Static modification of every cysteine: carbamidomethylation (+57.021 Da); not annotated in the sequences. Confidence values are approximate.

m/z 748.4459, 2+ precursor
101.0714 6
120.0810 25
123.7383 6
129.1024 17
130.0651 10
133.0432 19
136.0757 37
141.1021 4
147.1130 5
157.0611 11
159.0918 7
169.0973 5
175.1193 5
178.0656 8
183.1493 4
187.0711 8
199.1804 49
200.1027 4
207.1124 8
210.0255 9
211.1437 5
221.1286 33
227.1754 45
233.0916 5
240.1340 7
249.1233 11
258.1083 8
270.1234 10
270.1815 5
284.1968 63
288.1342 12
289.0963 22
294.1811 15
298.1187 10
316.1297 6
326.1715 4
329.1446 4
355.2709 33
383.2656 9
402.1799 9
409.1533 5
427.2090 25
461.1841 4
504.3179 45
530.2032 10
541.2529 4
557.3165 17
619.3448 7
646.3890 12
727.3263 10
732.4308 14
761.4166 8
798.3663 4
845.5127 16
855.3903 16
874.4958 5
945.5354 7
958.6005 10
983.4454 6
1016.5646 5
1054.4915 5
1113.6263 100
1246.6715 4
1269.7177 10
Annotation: 175.12 is y1 +R, 646.39 is y6, 761.42 is y7 +D, 874.50 is y8 +L, 945.54 is y9 +A, 1016.56 is y10 +A, 1113.63 is y11 +P, 557.32 is y11++, 1269.72 is y13 +GV, 227.18 is b2 +LI, 284.20 is b3 +G, 383.27 is b4 +V, 199.18 is a2, 355.27 is a4, 240.13 is internal PAA, 270.18 is internal IGV
Candidate sequences:
* LIGVPAALDLITSGR - confident, 99%
Molecular formula: C67H118N18O20
Calculated monoisotopic mass: 1494.8770 Da
Precursor mass error: +0.2 ppm
Backbone bonds with an ion: 9 of 14
Residues the ladder does not order: L10-G14

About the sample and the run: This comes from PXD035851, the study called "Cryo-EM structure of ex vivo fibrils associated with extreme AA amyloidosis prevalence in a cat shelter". The sample comes from Felis catus. Sample conditions: strain: domestic short hair; material: kidney; health: AA amyloidosis with renal failure; setting: animal shelter. enzyme=trypsin. Mass spectrometer: Q Exactive. Fragmentation method: HCD.